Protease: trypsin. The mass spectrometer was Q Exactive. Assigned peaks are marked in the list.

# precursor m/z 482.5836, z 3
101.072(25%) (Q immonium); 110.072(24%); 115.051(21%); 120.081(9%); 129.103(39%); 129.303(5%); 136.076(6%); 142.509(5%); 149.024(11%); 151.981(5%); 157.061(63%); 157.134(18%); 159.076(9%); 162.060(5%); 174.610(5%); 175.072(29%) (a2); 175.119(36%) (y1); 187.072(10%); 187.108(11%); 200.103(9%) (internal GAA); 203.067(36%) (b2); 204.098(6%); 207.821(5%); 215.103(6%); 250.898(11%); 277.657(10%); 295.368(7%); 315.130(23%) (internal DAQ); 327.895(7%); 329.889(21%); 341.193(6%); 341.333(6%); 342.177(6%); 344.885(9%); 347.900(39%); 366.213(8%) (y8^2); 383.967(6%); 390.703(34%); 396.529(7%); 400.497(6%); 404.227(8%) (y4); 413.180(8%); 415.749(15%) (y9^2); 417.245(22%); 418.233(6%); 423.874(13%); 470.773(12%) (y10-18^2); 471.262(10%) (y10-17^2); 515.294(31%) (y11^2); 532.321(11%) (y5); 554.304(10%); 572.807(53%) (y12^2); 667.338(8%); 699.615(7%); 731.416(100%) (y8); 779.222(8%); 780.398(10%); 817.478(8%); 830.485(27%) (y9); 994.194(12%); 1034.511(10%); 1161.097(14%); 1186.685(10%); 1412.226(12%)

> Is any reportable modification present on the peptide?
None to report.

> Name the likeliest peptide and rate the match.
SDVDAQVGAAKASAR (confidence 99%)

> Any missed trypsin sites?
Total missed: 1 (after K11).

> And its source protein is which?
Poly(3-hydroxyalkanoate) granule-associated protein PhaF (ALP65_03241, A0A3R8Y148), residues 59 to 73 (other genes whose proteins hold it: 8).